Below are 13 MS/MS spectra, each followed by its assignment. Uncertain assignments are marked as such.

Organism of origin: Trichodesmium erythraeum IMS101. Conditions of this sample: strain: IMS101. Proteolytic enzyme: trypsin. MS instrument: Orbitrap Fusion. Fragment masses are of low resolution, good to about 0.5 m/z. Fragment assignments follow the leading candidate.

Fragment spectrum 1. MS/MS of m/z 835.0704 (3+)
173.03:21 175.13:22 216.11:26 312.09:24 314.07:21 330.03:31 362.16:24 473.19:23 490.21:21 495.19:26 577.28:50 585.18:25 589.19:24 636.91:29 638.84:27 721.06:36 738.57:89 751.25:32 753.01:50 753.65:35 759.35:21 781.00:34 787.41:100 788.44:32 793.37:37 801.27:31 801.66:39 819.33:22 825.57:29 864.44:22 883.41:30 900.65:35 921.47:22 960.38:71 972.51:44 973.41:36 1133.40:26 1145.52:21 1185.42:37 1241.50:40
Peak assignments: none
Peptide candidates: no reliable match

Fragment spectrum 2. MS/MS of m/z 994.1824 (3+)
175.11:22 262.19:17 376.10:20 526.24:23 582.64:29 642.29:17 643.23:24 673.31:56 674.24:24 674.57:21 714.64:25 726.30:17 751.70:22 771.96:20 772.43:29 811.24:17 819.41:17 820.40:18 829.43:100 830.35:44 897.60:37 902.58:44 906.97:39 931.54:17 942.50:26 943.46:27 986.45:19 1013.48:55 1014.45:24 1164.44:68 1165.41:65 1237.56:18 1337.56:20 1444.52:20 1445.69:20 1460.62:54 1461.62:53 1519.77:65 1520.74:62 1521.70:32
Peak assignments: none
Peptide candidates: not identified

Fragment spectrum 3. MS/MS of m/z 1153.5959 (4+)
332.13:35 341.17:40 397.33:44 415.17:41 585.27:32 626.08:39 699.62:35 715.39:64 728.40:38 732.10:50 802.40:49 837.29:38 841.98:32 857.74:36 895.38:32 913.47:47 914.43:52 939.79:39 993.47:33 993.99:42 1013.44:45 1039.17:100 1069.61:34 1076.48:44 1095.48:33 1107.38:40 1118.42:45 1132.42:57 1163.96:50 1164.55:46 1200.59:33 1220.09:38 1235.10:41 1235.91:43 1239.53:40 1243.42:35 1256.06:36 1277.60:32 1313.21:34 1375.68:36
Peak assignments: none
Peptide candidates: none found

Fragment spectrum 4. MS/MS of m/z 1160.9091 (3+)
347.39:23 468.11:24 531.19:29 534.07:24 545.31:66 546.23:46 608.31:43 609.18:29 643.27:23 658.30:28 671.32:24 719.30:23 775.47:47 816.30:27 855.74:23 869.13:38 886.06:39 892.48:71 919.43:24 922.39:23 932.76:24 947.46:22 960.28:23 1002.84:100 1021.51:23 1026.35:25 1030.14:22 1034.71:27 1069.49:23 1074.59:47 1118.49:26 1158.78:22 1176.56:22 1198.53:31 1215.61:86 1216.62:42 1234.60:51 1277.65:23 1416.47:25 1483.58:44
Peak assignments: none
Peptide candidates: unidentified

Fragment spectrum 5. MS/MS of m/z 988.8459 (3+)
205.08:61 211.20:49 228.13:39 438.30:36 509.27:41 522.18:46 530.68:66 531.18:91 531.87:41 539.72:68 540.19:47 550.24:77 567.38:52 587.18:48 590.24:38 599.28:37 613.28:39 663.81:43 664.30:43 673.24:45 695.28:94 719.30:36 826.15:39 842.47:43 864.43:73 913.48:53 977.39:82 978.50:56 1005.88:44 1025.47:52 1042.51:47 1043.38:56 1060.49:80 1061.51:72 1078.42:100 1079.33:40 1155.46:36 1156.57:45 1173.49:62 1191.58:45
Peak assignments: 205.08 y2 | 550.24 b5 | 864.43 b8 | 977.39 b9 | 1078.42 b10 | 539.72 b10²⁺ | 1191.58 b11 | 1060.49 b10-H2O | 978.50 b9+i | 1079.33 b10+i
Peptide candidates: {"SPEHVAENLTLTSIPLLNAADFAELIGE": "60%"}

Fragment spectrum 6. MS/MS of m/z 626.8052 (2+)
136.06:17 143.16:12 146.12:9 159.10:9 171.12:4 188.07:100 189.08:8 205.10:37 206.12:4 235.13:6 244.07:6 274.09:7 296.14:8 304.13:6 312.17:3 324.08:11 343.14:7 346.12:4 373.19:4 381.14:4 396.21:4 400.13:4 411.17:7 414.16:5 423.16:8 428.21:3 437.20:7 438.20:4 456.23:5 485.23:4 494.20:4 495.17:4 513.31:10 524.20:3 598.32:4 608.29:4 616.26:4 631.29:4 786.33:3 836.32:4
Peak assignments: 205.10 y1 | 304.13 y2 | 171.12 b2 | 414.16 b5 | 513.31 b6 | 786.33 b8 | 188.07 y1-NH3 | 396.21 b5-H2O | 608.29 b7-H2O | 143.16 a2 | 485.23 a6 | 598.32 a7 | 136.06 imm(Y) | 159.10 imm(W)
Peptide candidates: {"GIGGEVLC[+57.0215]YVW": "98%"}

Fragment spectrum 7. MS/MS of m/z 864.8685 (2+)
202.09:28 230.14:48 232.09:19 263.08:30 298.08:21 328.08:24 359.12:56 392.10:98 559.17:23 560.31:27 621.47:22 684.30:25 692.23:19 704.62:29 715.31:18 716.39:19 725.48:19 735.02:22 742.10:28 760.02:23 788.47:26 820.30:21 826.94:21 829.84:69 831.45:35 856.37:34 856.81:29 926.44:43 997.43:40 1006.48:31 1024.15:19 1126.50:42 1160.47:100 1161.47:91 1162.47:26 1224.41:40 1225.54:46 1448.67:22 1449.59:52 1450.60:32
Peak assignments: 692.23 y6 | 926.44 y8 | 1224.41 y11 | 263.08 b2 | 392.10 b3 | 560.31 y4-H2O | 1448.67 y13-H2O | 856.81 p-NH3²⁺
Peptide candidates: {"M[+15.9949]DELPSNFSGGM[+15.9949]QQR": "70%"}

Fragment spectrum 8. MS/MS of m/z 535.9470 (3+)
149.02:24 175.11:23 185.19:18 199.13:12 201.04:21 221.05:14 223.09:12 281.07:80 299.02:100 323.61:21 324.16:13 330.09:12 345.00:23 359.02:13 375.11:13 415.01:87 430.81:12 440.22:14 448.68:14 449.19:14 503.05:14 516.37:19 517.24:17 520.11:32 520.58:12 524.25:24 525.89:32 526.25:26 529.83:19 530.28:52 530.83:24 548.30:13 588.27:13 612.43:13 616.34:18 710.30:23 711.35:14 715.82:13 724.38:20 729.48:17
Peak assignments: none
Peptide candidates: not identified

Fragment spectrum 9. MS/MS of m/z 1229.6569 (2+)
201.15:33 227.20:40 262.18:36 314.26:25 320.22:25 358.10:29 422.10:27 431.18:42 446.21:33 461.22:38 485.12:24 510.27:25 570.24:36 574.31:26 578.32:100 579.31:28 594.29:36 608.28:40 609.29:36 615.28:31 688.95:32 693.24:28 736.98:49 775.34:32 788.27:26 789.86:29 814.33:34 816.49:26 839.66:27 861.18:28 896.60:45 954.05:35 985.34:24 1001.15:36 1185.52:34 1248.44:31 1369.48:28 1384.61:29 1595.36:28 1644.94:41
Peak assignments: none
Peptide candidates: no peptide assigned

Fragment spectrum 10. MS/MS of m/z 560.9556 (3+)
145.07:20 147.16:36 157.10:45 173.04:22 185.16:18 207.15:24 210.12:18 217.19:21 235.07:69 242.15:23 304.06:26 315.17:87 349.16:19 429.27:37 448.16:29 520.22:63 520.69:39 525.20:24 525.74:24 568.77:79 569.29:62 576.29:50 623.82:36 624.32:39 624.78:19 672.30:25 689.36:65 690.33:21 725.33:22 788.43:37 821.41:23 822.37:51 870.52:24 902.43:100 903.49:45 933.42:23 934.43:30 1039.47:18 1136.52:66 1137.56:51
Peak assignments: none
Peptide candidates: no reliable match

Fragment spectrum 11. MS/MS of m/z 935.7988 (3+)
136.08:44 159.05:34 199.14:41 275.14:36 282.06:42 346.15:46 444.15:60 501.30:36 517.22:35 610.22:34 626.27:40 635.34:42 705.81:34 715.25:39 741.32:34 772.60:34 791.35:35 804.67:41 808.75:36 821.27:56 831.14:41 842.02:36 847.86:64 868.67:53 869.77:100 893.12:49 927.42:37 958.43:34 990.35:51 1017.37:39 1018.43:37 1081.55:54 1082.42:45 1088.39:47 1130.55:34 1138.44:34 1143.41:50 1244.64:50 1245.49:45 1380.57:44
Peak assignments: 275.14 y2 | 346.15 y3 | 1088.39 y11 | 893.12 y25³⁺ | 635.34 b7 | 821.27 b8 | 1081.55 b10 | 1244.64 b11 | 772.60 b14²⁺ | 136.08 imm(Y) | 159.05 imm(W) | 1082.42 b10+i | 1245.49 b11+i
Peptide candidates: {"AGVQAHAWLFYPTTSSGGIALTDDAQK": "90%"}

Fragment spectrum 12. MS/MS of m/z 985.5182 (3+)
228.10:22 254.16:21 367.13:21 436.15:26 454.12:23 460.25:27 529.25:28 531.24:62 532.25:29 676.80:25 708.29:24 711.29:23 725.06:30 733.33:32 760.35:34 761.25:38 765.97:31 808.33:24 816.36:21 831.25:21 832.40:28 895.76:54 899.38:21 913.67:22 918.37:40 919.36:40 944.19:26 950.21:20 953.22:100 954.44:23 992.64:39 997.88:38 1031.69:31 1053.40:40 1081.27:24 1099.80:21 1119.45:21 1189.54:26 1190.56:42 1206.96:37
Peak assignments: none
Peptide candidates: no reliable match

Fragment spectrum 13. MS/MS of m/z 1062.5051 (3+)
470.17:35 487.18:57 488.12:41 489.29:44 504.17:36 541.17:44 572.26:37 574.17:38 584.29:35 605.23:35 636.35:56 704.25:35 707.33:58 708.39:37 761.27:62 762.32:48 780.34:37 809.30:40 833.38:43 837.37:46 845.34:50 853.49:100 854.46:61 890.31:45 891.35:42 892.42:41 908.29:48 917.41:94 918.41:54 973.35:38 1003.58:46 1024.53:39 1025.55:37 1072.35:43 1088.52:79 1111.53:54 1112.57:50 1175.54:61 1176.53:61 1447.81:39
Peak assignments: none
Peptide candidates: unknown